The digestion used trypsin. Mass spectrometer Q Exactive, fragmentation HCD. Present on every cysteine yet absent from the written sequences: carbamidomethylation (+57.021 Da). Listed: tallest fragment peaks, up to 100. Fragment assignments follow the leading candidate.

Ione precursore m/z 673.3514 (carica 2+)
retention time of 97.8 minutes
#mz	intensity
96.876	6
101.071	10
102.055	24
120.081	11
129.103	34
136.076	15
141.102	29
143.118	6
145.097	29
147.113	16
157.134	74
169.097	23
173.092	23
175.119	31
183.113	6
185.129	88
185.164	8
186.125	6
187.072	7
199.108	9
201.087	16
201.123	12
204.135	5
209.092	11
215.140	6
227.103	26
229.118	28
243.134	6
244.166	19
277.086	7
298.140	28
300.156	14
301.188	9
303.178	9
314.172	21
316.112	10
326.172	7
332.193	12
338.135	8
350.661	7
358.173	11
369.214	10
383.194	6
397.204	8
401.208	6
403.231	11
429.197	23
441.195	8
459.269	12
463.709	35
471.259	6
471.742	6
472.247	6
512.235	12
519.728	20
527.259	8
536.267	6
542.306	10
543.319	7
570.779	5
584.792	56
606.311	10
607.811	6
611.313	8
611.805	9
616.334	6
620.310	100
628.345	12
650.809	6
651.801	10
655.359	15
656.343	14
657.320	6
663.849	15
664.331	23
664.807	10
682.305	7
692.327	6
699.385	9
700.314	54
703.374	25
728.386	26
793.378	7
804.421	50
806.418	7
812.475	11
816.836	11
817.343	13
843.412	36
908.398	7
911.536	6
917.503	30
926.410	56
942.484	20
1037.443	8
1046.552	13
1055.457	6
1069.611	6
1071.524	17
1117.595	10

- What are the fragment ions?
  147.113: y1, 332.193: y3, 403.231: y4, 616.334: y6, 703.374: y7, 804.421: y8, 917.503: y9, 1046.552: y10, 1117.595: y11, 229.118: b2, 300.156: b3, 429.197: b4, 1071.524: b11, 129.103: y1-H2O, 607.811: y12-H2O^2, 201.123: a2, 101.071: immonium Q, 102.055: immonium E

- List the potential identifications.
  LDAELTSNVAGQK - 0.99

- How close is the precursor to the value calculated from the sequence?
  Taking 673.3515 as the calculated m/z, the error equals -0.2 ppm.